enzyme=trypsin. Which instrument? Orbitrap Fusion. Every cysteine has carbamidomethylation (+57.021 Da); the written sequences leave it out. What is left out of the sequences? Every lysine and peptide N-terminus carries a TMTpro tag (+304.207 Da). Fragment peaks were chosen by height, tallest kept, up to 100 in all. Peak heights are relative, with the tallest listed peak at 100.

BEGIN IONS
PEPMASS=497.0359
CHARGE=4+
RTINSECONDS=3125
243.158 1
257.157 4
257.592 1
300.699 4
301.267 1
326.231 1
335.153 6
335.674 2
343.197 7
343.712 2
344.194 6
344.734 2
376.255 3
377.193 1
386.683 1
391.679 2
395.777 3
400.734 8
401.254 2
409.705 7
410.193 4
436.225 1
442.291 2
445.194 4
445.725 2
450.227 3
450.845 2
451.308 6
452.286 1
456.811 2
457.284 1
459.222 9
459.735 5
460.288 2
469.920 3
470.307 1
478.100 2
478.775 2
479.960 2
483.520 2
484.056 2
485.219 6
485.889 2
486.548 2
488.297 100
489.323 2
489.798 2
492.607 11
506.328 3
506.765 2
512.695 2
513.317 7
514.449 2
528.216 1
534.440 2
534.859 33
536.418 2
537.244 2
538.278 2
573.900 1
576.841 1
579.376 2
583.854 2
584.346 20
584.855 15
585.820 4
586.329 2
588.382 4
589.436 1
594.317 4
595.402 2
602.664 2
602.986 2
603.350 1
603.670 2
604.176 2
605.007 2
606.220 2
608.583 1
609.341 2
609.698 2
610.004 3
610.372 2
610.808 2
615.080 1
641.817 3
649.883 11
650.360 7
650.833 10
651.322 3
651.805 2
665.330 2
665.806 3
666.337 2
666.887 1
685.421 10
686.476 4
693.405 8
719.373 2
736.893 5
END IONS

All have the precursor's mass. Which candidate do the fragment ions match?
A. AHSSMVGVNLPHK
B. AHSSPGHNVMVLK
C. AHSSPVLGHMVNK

Choice A, AHSSMVGVNLPHK. b and y ions matched in the spectrum: 15 for A, 9 for B and 9 for C.

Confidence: 99%
Labelled peaks: b2^2 = 257.157, b4^2 = 344.194, b1 = 376.255, b5^2 = 409.705, b6-18^2 = 450.227, y1 = 451.308, y6^2 = 506.328, b2 = 513.317, y8^2 = 584.346, y8^2 M+1 = 584.855, b9-17^2 = 585.820, b9-17^2 M+1 = 586.329, y2 = 588.382, b9^2 = 594.317, y9^2 = 649.883, b10^2 = 650.833, y3 = 685.421, y10^2 = 693.405, y11^2 = 736.893